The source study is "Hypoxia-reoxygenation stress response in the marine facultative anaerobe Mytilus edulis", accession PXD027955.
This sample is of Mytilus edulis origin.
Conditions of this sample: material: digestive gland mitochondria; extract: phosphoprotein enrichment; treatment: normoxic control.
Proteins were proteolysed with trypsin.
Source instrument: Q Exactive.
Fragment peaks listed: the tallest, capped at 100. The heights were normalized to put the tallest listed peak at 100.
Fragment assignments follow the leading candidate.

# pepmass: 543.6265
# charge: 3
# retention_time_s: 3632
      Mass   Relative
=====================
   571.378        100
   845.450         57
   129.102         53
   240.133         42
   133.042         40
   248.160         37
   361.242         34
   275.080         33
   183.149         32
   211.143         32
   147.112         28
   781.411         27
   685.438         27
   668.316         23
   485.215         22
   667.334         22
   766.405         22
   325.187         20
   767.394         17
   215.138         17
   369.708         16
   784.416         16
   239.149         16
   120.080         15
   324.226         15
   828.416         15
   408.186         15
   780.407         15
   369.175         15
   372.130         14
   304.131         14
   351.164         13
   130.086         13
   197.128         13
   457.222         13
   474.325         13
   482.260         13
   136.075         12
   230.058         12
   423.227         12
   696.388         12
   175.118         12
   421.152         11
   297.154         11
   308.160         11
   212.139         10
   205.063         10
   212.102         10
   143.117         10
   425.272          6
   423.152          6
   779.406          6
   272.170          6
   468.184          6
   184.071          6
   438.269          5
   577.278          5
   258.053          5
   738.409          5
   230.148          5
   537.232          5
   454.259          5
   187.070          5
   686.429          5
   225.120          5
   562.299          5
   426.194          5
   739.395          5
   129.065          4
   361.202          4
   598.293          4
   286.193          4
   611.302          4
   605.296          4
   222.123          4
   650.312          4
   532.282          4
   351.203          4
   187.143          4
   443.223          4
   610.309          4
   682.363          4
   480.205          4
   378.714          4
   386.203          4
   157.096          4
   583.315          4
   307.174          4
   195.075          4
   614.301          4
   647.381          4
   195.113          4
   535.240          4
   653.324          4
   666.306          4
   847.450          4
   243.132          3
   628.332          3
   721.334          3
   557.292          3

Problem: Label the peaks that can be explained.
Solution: 120.080 b_2-H2O++ | 129.102 y_1-H2O+ | 130.086 y_1-NH3+ | 133.042 Imm-C(cam) | 147.112 y_1+ | 157.096 int. GV | 183.149 int. PI-CO | 187.070 int. EG | 187.143 int. IT-CO | 197.128 int. IT-H2O | 211.143 int. PI | 212.102 int. NP | 215.138 int. IT | 225.120 int. EL-H2O | 230.148 y_2-H2O+ | 239.149 b_2-H2O+ | 240.133 b_2-NH3+ | 243.132 int. EL | 248.160 y_2+ | 275.080 int. C(cam)N | 286.193 y_5++ | 324.226 int. PII | 325.187 int. NPI | 361.242 y_3+ | 369.175 b_3-NH3+ | 372.130 int. C(cam)NP | 386.203 b_3+ | 423.227 y_7++ | 425.272 int. PIIT | 438.269 int. NPII | 474.325 y_4+ | 482.260 b_4-NH3+ | 485.215 int. C(cam)NPI | 571.378 y_5+ | 611.302 b_5-NH3+ | 628.332 b_5+ | 667.334 b_6-H2O+ | 668.316 b_6-NH3+ | 766.405 b_7-H2O+ | 767.394 b_7-NH3+ | 784.416 b_7+ | 845.450 y_7+

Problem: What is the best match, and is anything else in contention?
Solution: QKELEGVC(cam)NPIITK, probability 99%

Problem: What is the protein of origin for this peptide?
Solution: HSPA1s (MEDL_58909, A0A8S3UNB4), residues 766 to 779; the same sequence is also encoded elsewhere (other genes: 1).

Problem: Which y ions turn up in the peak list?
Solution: y1, y2, y3, y4, y5 and y7.

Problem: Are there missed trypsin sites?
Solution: 1, after K2.

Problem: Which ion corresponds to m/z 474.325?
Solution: m/z 474.325: y_4+, the last 4 residues (IITK), charge 1+.